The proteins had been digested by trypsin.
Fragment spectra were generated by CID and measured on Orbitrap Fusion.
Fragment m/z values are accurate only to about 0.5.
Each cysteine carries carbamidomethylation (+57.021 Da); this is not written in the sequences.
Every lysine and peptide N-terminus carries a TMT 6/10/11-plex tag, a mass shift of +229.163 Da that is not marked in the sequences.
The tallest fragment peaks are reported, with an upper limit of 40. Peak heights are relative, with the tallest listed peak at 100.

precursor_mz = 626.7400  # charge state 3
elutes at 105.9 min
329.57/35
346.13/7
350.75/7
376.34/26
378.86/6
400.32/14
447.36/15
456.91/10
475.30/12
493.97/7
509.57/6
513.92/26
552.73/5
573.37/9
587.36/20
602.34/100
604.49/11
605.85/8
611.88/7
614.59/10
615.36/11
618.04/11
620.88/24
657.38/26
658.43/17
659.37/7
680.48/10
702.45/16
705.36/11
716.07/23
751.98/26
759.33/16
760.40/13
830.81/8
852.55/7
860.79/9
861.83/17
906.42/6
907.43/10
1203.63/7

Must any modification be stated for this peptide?
Modifications to report: none.

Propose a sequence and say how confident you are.
KIVLNFTEVK
Probability correct: 99%
Alternatives: none

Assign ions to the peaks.
y1+ +K (376.34), y2+ +V (475.30), y3+ +E (604.49), y4+ +T (705.36), y5+ +F (852.55), b2++ +KI (350.75), b3++ +V (400.32), b4++ +L (456.91), b5++ +N (513.92), b8++ +FTE (702.45), b9++ +V (751.98), b1+ or b6++ (587.36), parent-H2O+++ (620.88)

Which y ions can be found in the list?
y1, y2, y3, y4 and y5.